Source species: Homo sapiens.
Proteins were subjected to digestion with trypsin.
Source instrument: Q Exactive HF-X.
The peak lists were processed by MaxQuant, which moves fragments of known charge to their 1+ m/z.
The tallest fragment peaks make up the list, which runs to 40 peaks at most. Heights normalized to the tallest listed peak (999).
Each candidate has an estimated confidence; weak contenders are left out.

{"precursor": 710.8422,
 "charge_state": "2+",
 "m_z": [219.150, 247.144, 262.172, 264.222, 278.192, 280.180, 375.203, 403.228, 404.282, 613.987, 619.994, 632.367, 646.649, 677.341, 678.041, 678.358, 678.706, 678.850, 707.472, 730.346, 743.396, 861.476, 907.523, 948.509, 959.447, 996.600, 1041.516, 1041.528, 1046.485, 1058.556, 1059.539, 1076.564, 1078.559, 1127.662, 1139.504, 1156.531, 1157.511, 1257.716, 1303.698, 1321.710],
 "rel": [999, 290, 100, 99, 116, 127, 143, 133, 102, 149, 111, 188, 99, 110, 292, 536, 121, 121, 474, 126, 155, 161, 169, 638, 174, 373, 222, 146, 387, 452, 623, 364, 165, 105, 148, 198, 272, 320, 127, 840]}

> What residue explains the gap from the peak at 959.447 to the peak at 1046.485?
For a gap of 87.038, the match is serine (S), with residue mass 87.032.

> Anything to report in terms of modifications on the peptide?
Reportable modification: yes; phosphorylation on T10 and a SILAC label on K12.

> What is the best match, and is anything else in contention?
  FVQSTQNNGT[Phospho]LK[Label:2H(4)], very strong

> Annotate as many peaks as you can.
{"264.222": "y2", "730.346": "y6", "959.447": "y8", "1046.485": "y9", "247.144": "b2", "375.203": "b3", "404.282": "y4-H3PO4", "632.367": "y6-H3PO4", "861.476": "y8-H3PO4", "948.509": "y9-H3PO4", "1076.564": "y10-H3PO4", "1156.531": "y10-H2O", "1157.511": "y10-NH3", "219.150": "a2"}

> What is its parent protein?
Dedicator of cytokinesis protein 10 (DOCK10, Q96BY6), residues 1397 to 1408.